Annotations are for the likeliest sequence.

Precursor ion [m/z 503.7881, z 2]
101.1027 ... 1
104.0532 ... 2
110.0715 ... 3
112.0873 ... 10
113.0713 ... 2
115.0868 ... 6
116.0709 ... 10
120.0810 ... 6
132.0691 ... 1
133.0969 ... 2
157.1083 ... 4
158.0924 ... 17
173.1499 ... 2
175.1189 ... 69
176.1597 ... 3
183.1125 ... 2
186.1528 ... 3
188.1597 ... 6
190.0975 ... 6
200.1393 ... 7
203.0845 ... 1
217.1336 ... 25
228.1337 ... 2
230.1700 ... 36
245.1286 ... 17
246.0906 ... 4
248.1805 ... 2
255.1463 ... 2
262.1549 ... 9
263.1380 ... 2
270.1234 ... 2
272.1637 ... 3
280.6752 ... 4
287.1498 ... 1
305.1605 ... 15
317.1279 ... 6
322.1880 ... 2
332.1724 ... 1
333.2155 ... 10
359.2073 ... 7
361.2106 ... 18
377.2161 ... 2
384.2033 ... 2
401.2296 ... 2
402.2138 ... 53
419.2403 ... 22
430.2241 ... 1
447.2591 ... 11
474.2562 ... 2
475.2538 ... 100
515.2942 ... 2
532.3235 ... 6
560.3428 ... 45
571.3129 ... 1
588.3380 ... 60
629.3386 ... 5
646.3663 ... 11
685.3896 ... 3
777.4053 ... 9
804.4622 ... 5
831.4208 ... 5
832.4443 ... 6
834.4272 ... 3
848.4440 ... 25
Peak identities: 175.12 y1, 322.19 y2, 419.24 y3, 646.37 y6, 361.21 b1, 588.34 b4, 685.39 b5, 157.11 y1-H2O, 158.09 y1-NH3, 305.16 y2-NH3, 401.23 y3-H2O, 402.21 y3-NH3, 629.34 y6-NH3, 333.22 a1, 560.34 a4, 217.13 internal PF-CO, 228.13 internal GAV, 245.13 internal PF, 104.05 imm M, 112.09 imm R-NH3, 120.08 imm F, 230.17 tag ion
Sequence: [TMT6plex]-MGAVPFR (confidence 0.35) or [TMT6plex]-MGAVFPR (confidence 0.25) or something unlisted (confidence 0.40)

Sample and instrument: The sample was obtained from Homo sapiens. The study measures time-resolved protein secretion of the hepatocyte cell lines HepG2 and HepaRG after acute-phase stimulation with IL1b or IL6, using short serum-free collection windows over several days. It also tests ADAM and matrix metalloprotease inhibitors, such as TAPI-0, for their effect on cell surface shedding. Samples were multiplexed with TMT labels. Sample details: material: secretome (cell culture supernatant). Digest: trypsin. MS used: Q Exactive.